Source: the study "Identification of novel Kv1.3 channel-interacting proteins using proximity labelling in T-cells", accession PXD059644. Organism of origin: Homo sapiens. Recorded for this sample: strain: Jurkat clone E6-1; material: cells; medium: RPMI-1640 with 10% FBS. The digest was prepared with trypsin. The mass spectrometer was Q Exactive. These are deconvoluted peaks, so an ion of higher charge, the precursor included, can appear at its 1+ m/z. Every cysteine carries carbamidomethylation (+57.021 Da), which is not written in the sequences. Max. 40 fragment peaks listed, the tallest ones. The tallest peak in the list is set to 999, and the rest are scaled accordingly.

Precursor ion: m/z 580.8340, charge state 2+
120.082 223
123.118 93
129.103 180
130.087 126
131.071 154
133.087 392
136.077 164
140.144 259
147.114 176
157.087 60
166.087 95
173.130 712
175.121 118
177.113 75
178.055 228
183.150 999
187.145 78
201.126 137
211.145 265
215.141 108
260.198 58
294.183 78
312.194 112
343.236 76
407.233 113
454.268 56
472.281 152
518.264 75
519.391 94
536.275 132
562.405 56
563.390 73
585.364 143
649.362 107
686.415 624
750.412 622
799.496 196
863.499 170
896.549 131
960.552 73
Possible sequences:
1) SLPITIEM[+15.9949]LK (firm, 99%)
Modifications: oxidation on M8 | Calculated mass: 1159.6522 Da | Precursor error: +1.0 ppm | Explained intensity: 54% | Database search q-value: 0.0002 | Precursor neutral mass: 1159.653 Da
Fragment annotation:
129.103  y1-H2O
130.087  y1-NH3
147.114  y1
173.130  a2
201.126  b2
260.198  y2
294.183  int. PIT-H2O
312.194  int. PIT
343.236  y3-CH4SO
407.233  y3
472.281  y4-CH4SO
518.264  y4-H2O
536.275  y4
585.364  y5-CH4SO
649.362  y5
686.415  y6-CH4SO
750.412  y6
799.496  y7-CH4SO
863.499  y7
896.549  y8-CH4SO
960.552  y8